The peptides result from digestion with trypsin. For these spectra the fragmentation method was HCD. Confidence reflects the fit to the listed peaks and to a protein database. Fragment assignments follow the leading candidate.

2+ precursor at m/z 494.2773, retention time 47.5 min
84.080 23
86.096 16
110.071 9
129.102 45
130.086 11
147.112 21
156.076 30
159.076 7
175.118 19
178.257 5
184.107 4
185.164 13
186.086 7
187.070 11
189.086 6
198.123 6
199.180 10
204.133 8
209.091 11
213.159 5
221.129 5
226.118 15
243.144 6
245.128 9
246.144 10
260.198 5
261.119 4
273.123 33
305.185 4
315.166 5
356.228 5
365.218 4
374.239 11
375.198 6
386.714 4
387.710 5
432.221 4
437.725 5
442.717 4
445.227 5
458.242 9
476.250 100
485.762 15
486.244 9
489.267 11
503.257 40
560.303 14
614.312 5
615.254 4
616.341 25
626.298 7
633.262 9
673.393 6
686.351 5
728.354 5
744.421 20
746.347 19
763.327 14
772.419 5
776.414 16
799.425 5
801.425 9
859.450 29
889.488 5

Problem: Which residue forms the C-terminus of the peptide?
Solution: Lysine, symbol K.

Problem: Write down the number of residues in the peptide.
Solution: 9 residues in total.

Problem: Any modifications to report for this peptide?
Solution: Yes. The peptide carries the following: deamidation on N6.

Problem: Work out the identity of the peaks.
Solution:
* 147.112 = y1 +K
* 260.198 = y2 +I
* 374.239 = y3 +N
* 489.267 = y4 +N(deam)
* 560.303 = y5 +A
* 673.393 = y6 +L
* 744.421 = y7 +A
* 859.450 = y8 +D
* 315.166 = b3 +KDA
* 614.312 = b6 +LAN(deam)
* 728.354 = b7 +N
* 129.102 = y1-H2O
* 130.086 = y1-NH3
* 356.228 = y3-H2O
* 226.118 = b2-H2O
* 485.762 = prec-NH3²⁺
* 84.080 = immonium K-NH3
* 86.096 = immonium L/I

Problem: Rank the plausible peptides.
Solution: KDALAN(deam)NIK
Certainty: near certain, 99%